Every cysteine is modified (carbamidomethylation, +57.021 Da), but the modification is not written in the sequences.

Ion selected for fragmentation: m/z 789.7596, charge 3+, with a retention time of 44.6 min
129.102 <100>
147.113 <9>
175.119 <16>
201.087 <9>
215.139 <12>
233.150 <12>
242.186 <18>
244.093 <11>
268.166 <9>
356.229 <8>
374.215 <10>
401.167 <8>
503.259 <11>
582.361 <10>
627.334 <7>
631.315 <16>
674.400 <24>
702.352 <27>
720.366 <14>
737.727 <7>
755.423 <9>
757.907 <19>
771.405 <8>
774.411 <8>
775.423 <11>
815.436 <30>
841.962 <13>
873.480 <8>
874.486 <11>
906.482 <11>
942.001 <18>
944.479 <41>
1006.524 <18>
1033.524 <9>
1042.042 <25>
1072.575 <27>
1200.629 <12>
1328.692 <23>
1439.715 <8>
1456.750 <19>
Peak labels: 175.119 -> y1+, 374.215 -> y3+, 503.259 -> y4+, 631.315 -> y5+, 702.352 -> y6+, 815.436 -> y7+, 944.479 -> y8+, 1072.575 -> y9+, 1200.629 -> y10+, 1328.692 -> y11+, 1456.750 -> y12+, 841.962 -> y14++, 906.482 -> y15++, 942.001 -> y16++, 1006.524 -> y17++, 1042.042 -> y18++, 737.727 -> y19+++, 356.229 -> b3+, 1439.715 -> y12-NH3+, 720.366 -> y12-NH3++, 1033.524 -> y18-NH3++, 268.166 -> b2-NH3+, 129.102 -> a1+, 201.087 -> AE internal, 401.167 -> AEAE internal
Assignment: [+43.0058]-LKAEAELLQQQKELAQEQAR (99%)
Modifications: carbamylation on the N-terminus | Elemental formula: C100H171N31O35 | Monoisotopic mass: 2366.2554 Da | Error: +0.7 ppm | Matched intensity: 73% | Source protein: Plectin (PLEC, Q15149) | Position in protein: 2462-2481 | Measured neutral mass: 2366.257 Da | Order taken from the database: Q18-A19

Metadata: Organism: Homo sapiens. The peptides result from digestion with trypsin. The technique used to fragment the peptides was HCD.